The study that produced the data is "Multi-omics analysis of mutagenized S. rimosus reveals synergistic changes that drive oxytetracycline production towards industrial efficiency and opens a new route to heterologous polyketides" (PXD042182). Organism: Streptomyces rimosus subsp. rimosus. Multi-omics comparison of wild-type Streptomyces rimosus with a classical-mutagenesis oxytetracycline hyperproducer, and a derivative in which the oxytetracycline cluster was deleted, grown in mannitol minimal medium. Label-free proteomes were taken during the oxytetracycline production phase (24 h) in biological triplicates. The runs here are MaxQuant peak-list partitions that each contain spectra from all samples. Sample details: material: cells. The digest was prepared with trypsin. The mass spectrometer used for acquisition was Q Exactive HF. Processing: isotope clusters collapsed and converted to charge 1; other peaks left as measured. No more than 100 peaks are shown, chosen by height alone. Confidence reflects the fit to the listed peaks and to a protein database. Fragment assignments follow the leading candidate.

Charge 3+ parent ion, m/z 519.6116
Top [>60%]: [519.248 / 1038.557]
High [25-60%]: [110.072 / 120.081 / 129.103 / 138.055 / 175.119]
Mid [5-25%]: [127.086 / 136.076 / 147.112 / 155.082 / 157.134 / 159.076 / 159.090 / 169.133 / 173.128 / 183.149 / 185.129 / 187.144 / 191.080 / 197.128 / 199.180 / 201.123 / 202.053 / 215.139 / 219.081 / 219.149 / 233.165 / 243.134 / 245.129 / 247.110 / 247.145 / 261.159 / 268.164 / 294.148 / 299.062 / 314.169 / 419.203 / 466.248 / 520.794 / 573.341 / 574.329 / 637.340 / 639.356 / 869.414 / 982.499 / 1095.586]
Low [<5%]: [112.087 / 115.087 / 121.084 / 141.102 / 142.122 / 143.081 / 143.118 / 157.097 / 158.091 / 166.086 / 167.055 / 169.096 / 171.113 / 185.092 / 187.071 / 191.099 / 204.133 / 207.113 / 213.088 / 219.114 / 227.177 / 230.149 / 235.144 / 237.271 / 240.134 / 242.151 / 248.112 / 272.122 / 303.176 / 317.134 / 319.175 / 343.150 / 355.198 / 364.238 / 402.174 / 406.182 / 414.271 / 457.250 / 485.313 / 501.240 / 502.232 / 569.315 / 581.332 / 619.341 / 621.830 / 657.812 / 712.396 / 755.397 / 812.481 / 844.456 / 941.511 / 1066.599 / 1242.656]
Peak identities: imm(F) at 120.081, y1-H2O at 129.103, y5 at 637.340, b2 at 219.081, b2-CH4SO at 155.082, y5-CH4SO at 573.341, y1 at 147.112, y2 at 294.148, y5 2+ at 319.175, imm(F) iso1 at 121.084, b6-CH4SO at 581.332, y2-CH4SO at 230.149, y9-NH3 2+ at 569.315
Interpretation: AM[+15.9949]ALELFKPFVM[+15.9949]K, probable, 90%
Mods: oxidation on M2 and oxidation on M12 | Formula: C73H117N15O18S2 | Monoisotopic mass: 1555.8142 Da | Intensity explained: 19% | Bonds covered: 4 of 12 | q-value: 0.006 | Protein match: DNA-directed RNA polymerase subunit beta' (rpoC, A0ABY3Z3N9) | Location: 446-458 | Taxon: Streptomyces rimosus | Order not fixed by the main ion series: A1-M2, A3-K8, P9-V11